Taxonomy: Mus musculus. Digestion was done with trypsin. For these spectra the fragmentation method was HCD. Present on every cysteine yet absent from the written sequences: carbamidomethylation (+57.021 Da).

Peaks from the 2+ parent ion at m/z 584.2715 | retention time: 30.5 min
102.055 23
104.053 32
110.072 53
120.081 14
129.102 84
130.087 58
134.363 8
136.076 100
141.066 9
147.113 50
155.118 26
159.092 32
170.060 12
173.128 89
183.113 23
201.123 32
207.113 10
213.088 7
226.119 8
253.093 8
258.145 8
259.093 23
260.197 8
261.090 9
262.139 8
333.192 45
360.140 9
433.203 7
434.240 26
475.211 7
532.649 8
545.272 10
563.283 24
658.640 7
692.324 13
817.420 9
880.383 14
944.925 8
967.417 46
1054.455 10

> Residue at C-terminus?
Lysine (K)

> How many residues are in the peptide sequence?
Number of residues: 10.

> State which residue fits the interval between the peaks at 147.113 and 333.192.
Observed difference: 186.079. Matching residue: tryptophan (W). Residue mass: 186.079.

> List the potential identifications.
LSSGMEETWK
ID confidence: secure
Other contenders: none

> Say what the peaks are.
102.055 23 immonium E
104.053 32 immonium M
110.072 53 unassigned
120.081 14 unassigned
129.102 84 y1-H2O+
130.087 58 y1-NH3+
134.363 8 unassigned
136.076 100 unassigned
141.066 9 unassigned
147.113 50 y1+
155.118 26 unassigned
159.092 32 immonium W
170.060 12 unassigned
173.128 89 a2+
183.113 23 b2-H2O+
201.123 32 b2+
207.113 10 unassigned
213.088 7 unassigned
226.119 8 unassigned
253.093 8 unassigned
258.145 8 unassigned
259.093 23 internal EE
260.197 8 unassigned
261.090 9 internal ME
262.139 8 unassigned
333.192 45 y2+
360.140 9 internal EET
433.203 7 unassigned
434.240 26 y3+
475.211 7 y8-H2O++
532.649 8 unassigned
545.272 10 y4-H2O+
563.283 24 y4+
658.640 7 unassigned
692.324 13 y5+
817.420 9 unassigned
880.383 14 y7+
944.925 8 unassigned
967.417 46 y8+
1054.455 10 y9+

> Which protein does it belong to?
Periplakin (Ppl, Q9R269), residues 883 to 892.